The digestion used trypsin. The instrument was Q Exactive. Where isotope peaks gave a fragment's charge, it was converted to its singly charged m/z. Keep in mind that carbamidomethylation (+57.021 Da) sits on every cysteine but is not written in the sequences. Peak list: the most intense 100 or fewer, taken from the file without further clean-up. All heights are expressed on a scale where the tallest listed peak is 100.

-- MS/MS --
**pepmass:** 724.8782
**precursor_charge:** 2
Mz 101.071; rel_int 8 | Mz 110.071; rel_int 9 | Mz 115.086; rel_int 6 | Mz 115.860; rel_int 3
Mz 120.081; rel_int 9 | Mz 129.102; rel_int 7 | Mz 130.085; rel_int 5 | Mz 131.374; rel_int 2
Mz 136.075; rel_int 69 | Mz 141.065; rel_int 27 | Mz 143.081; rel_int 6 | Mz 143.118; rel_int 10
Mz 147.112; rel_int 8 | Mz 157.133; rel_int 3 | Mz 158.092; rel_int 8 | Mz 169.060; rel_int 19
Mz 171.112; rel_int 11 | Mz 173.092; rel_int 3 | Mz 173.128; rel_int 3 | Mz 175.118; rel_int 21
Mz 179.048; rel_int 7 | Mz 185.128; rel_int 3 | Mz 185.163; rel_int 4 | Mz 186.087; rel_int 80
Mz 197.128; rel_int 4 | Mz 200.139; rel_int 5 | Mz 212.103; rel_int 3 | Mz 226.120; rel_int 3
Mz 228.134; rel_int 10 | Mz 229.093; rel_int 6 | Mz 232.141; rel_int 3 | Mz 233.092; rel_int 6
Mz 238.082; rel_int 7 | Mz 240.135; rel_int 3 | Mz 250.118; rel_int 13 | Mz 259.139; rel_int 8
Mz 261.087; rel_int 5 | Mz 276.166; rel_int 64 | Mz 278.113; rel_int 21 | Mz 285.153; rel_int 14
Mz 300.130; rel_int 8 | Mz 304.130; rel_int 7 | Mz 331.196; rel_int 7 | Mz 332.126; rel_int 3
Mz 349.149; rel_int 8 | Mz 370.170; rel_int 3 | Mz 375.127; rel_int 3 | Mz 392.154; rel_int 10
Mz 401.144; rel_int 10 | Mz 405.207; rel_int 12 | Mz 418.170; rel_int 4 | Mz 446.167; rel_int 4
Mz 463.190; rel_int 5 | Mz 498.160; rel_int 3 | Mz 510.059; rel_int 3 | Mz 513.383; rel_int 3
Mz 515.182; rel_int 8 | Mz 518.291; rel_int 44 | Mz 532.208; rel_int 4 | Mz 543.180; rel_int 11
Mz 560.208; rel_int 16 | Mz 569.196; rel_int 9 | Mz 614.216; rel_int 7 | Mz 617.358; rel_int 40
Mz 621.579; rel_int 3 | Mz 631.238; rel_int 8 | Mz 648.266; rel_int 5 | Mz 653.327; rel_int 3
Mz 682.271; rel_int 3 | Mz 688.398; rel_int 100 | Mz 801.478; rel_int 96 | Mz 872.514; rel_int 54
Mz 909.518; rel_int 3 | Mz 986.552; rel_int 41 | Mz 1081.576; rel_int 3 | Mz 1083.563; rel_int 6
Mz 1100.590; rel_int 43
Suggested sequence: ANYNNALAVLETR - 99%
Modifications: none
Molecular formula: C62H101N19O21
Error: -0.1 ppm
Matched intensity: 76%
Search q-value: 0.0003
Precursor neutral mass: 1447.742 Da
Stretches of unproven order: A1-N2
Peaks accounted for:
* 136.075 = Y immonium
* 143.118 = internal-AV-28
* 157.133 = internal-AL-28
* 158.092 = a2
* 169.060 = b2-17
* 171.112 = internal-AV
* 175.118 = y1
* 185.128 = internal-AL
* 186.087 = b2
* 229.093 = internal-NN
* 250.118 = internal-NY-28
* 259.139 = y2-17
* 276.166 = y2
* 278.113 = internal-NY
* 300.130 = internal-NNA
* 332.126 = b3-17
* 349.149 = b3
* 392.154 = internal-NYN
* 405.207 = y3
* 446.167 = b4-17
* 463.190 = b4
* 518.291 = y4
* 560.208 = b5-17
* 617.358 = y5
* 631.238 = b6-17
* 648.266 = b6
* 688.398 = y6
* 801.478 = y7
* 872.514 = y8
* 986.552 = y9
* 1083.563 = y10-17
* 1100.590 = y10